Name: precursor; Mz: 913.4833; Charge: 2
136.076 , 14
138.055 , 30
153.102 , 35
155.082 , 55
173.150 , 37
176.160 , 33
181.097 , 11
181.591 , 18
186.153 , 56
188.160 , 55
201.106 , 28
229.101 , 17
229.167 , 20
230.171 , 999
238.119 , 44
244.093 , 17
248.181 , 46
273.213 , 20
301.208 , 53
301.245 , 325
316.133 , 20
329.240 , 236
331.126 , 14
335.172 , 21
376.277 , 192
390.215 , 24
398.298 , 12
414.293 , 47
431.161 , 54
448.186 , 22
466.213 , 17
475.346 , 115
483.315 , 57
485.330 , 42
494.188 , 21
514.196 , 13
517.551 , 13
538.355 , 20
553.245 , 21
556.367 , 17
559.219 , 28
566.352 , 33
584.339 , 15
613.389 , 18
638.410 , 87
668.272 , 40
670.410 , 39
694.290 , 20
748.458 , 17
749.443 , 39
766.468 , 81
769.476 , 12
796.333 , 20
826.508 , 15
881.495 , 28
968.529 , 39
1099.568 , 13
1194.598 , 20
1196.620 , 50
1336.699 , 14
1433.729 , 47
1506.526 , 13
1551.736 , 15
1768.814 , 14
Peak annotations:
- 376.28: y1 +K[+229.1629]
- 475.35: y2 +V
- 638.41: y3 +Y
- 766.47: y4 +Q
- 881.50: y5 +D
- 968.53: y6 +S
- 1099.57: y7 +M
- 1196.62: y8 +P
- 329.24: b1 +[+229.1629]-V
- 483.32: b3 +PG
- 748.46: y4-H2O
- 749.44: y4-NH3
- 1433.73: y11-CH4SO
- 566.35: b4-CH4SO
- 301.25: a1
- 398.30: a2
- 316.13: int PMS
- 331.13: int SDQ
- 431.16: int PMSD
- 494.19: int SDQY
- 559.22: int PMSDQ
- 136.08: Y immonium
- 230.17: tag ion
Best hit: [+229.1629]-VPGM[+15.9949]PMSDQYVK[+229.1629] (99%)
Mods: a TMT 6/10/11-plex tag on the N-terminus, oxidation on M4 and a TMT 6/10/11-plex tag on K12
Calculated monoisotopic mass: 1824.9520 Da
Error: +0.0 ppm
Backbone bonds with an ion: 10 of 11
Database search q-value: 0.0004
From protein: AP-3 complex subunit delta-1 (Ap3d1, F7F0K5)
Protein positions: 715-726
Protein's organism: Rattus norvegicus
Measured neutral mass: 1824.952 Da
Order not fixed by the main ion series: P2-G3

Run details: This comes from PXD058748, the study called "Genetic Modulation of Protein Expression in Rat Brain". Species of origin: Rattus norvegicus. Recorded for this sample: material: whole brain. Protein cleavage by trypsin. Data were collected with HCD fragmentation on Orbitrap Fusion.